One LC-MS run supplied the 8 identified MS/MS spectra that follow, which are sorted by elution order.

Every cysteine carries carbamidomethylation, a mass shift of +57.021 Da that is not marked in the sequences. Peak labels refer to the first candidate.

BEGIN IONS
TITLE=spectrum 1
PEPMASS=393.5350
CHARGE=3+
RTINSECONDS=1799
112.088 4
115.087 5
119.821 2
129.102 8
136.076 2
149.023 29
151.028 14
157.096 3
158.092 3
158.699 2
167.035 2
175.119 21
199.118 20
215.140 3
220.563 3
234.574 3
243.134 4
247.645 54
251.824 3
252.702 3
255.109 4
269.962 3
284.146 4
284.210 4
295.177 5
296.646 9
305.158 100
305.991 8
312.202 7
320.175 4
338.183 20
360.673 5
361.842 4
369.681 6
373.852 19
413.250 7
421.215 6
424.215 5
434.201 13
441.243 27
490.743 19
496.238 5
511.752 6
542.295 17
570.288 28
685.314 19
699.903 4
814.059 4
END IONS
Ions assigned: 112.088 R-NH3 immonium, 136.076 Y immonium, 158.092 y1-NH3, 175.119 y1, 199.118 b1, 215.140 internal LE-CO, 243.134 internal LE, 247.645 y3(2+), 284.210 a2, 295.177 b2-NH3, 296.646 y4-NH3(2+), 305.158 y4(2+), 312.202 b2, 338.183 y2, 360.673 y5-H2O(2+), 369.681 y5(2+), 413.250 a3, 421.215 b6(2+), 424.215 b3-NH3, 434.201 y6(2+), 441.243 b3, 490.743 y7(2+), 542.295 a4, 570.288 b4, 685.314 b5
Ranked matches:
1) (+42.01)-RLEEDRYR | 0.99

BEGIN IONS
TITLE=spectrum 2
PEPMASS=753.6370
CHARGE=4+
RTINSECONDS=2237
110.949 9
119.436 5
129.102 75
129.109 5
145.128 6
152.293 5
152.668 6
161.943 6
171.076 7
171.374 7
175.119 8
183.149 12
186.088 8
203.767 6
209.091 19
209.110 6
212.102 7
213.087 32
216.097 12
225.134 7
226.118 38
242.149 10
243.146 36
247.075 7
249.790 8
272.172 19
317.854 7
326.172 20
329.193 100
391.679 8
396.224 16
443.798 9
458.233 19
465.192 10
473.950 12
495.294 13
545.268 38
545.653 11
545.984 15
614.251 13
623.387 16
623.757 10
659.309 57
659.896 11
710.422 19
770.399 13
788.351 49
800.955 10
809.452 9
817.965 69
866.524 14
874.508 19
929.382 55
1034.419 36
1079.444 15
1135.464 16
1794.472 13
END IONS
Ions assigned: 175.119 y1, 186.088 internal GQ, 213.087 internal PD, 216.097 internal SQ, 225.134 b2-H2O, 226.118 b2-NH3, 242.149 internal QI, 243.146 b2, 272.172 y2, 326.172 internal PDL, 329.193 y3, 396.224 internal PIGQ, 458.233 y4, 473.950 b13(3+), 495.294 internal PIGQV, 545.268 y5, 623.387 internal PIGQVK, 623.757 y11-H2O(2+), 659.309 y6, 659.896 b12(2+), 710.422 b13(2+), 788.351 y7, 809.452 b15-NH3(2+), 817.965 b15(2+), 874.508 b16(2+)
Ranked matches:
1) NKKPIGQVKPDLTSQIQTSCENSEGPR | 0.90

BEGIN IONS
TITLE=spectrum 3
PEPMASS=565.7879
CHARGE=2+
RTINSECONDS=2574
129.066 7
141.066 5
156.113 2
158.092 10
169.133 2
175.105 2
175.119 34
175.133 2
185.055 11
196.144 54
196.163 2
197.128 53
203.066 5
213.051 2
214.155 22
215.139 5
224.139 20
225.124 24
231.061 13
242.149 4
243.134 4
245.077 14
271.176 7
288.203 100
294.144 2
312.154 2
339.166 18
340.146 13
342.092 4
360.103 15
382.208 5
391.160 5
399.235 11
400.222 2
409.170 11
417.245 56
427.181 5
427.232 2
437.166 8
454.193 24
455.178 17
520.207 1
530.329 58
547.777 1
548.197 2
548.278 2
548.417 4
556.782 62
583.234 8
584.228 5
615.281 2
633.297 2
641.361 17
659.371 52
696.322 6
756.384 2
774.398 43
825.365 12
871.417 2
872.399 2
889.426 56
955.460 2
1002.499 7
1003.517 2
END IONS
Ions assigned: 158.092 y1-NH3, 175.119 y1, 203.066 internal DD-CO, 214.155 a2, 215.139 internal EI-CO, 224.139 b2-H2O, 225.124 b2-NH3, 231.061 internal DD, 242.149 b2, 243.134 internal EI, 245.077 internal DE, 271.176 y2-NH3, 288.203 y2, 339.166 b3-H2O, 340.146 b3-NH3, 342.092 internal DDE-H2O, 360.103 internal DDE, 399.235 y3-H2O, 400.222 y3-NH3, 417.245 y3, 454.193 b4-H2O, 455.178 b4-NH3, 530.329 y4, 556.782 precursor-H2O(2+), 583.234 b5-H2O, 641.361 y5-H2O, 659.371 y5, 696.322 b6-H2O, 756.384 y6-H2O, 774.398 y6, 825.365 b7-H2O, 871.417 y7-H2O, 872.399 y7-NH3, 889.426 y7
Ranked matches:
1) QLDDEIELR | 0.99

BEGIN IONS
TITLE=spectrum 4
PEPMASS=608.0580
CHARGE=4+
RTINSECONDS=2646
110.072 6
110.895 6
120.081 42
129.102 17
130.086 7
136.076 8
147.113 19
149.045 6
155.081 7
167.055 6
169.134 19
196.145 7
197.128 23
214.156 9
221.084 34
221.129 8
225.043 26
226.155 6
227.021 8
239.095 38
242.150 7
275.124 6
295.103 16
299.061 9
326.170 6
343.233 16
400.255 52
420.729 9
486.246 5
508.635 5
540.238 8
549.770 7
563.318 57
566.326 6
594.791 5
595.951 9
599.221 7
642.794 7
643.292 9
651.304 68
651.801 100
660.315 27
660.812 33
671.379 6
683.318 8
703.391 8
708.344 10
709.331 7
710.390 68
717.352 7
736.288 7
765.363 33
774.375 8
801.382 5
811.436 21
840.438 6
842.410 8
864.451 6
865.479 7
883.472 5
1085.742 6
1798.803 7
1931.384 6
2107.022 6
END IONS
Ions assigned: 110.072 H immonium, 120.081 F immonium, 129.102 y1-H2O, 130.086 y1-NH3, 136.076 Y immonium, 147.113 y1, 155.081 internal GP, 169.134 internal PV-CO, 197.128 internal PV, 214.156 a2, 242.150 b2, 275.124 internal HH, 326.170 b3-NH3, 343.233 y3, 400.255 y4, 420.729 b7-H2O(2+), 486.246 b8-H2O(2+), 563.318 y5, 566.326 b5-H2O, 651.304 b12-H2O(2+), 651.801 b12-NH3(2+), 660.315 b12(2+), 660.812 b12(2+) isotope, 703.391 b6-H2O, 708.344 b13-NH3(2+), 710.390 y6, 765.363 b14-NH3(2+), 811.436 y7
Ranked matches:
1) QLTLQHHMGSADLNATFYGPVK picked at isotope +1 | 0.90

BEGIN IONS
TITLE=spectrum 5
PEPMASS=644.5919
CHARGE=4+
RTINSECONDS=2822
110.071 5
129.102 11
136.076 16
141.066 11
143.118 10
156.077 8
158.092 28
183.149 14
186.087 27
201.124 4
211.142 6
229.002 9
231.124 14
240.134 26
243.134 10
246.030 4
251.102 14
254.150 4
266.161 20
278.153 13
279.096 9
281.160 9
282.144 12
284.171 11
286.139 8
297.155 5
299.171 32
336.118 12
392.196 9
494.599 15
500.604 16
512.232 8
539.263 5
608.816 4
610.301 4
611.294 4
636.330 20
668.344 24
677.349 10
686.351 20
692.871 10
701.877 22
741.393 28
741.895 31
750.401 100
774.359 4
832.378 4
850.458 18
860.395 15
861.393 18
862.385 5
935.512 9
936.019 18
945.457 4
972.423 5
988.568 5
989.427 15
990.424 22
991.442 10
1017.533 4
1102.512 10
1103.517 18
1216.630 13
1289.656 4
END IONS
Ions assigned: 110.071 H immonium, 129.102 y1-H2O, 136.076 Y immonium, 240.134 b3-H2O, 266.161 y2-H2O, 284.171 y2, 286.139 internal GID, 297.155 b4-H2O, 336.118 internal DYG, 500.604 y12(3+), 512.232 internal PLGED, 636.330 y10-H2O(2+), 692.871 y11-H2O(2+), 701.877 y11(2+), 741.393 y12-H2O(2+), 741.895 y12-NH3(2+), 750.401 y12(2+), 850.458 y14(2+), 935.512 y16(2+), 936.019 y16(2+) isotope, 988.568 y7, 1289.656 y10
Ranked matches:
1) GSLGIDYGLSLPLGEDYERKKHK | 0.90

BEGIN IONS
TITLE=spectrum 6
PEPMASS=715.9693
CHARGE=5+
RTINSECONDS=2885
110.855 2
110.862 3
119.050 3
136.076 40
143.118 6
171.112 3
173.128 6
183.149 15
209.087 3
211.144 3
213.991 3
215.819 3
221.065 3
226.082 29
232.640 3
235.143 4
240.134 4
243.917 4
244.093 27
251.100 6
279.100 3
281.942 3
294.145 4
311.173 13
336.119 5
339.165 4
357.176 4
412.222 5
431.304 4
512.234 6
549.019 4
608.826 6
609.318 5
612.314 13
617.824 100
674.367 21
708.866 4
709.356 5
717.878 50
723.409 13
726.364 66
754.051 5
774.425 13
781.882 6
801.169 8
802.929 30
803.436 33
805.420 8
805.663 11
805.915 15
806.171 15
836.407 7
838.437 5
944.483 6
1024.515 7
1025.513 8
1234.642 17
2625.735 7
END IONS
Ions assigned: 136.076 Y immonium, 143.118 internal LG-CO, 171.112 internal LG, 183.149 internal IP-CO, 211.144 internal IP, 226.082 b2-H2O, 244.093 b2, 251.100 internal DY-CO, 279.100 internal DY, 336.119 internal DYG, 339.165 b3-H2O, 357.176 b3, 412.222 y10(3+), 431.304 y3, 512.234 internal PLGED, 608.826 y10-H2O(2+), 609.318 y10-NH3(2+), 617.824 y10(2+), 674.367 y11(2+), 708.866 y12-H2O(2+), 709.356 y12-NH3(2+), 717.878 y12(2+), 723.409 y5, 774.425 y13(2+), 781.882 b15-NH3(2+), 802.929 y14(2+), 803.436 y14(2+) isotope, 838.437 y6, 1024.515 y8, 1025.513 y8 isotope, 1234.642 y10
Ranked matches:
1) ENIPPNSQQTRGSLGIDYGLSLPLGEDYERKK picked at isotope +1 | 0.90

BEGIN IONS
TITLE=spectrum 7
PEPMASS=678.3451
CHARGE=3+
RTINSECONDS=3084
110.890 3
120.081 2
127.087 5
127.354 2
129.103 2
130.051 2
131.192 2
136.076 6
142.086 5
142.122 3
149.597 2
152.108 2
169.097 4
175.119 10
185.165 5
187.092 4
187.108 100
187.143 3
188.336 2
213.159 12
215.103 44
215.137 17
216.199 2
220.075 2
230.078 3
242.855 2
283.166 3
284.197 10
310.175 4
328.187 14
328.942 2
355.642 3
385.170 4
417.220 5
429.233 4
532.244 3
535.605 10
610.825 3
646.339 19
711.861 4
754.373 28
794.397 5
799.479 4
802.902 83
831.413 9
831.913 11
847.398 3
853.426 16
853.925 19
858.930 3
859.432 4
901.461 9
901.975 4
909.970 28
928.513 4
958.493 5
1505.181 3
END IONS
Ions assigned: 136.076 Y immonium, 175.119 y1, 185.165 internal VL-CO, 187.108 a2, 187.143 internal LT-CO, 213.159 internal VL, 215.103 b2, 215.137 internal LT, 310.175 b3-H2O, 328.187 b3, 385.170 internal PSEA, 429.233 b4, 610.825 y9(2+), 646.339 y10(2+), 754.373 y12(2+), 794.397 y13-NH3(2+), 802.902 y13(2+), 853.426 y14(2+), 853.925 y14(2+) isotope, 901.461 y15-NH3(2+), 909.970 y15(2+)
Ranked matches:
1) DVLTPSEAYEELLNQRR | 0.99

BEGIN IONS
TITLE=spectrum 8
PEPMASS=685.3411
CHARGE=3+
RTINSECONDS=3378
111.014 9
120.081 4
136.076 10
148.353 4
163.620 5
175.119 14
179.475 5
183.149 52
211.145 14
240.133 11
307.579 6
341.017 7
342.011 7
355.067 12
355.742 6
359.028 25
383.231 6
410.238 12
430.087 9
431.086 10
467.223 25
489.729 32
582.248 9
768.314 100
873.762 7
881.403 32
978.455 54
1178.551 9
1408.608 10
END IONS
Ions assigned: 136.076 Y immonium, 175.119 y1, 183.149 internal LP-CO, 211.145 internal LP, 240.133 b3-H2O, 410.238 b5-H2O, 467.223 y3, 489.729 y8(2+), 582.248 y4, 768.314 y6, 881.403 y7, 978.455 y8, 1178.551 y10
Ranked matches:
1) GSLGIDYGLSLPLGEDYER | 0.90

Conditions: The sample under study is from Homo sapiens. Proteins were subjected to digestion with trypsin. Spectra were acquired by HCD fragmentation.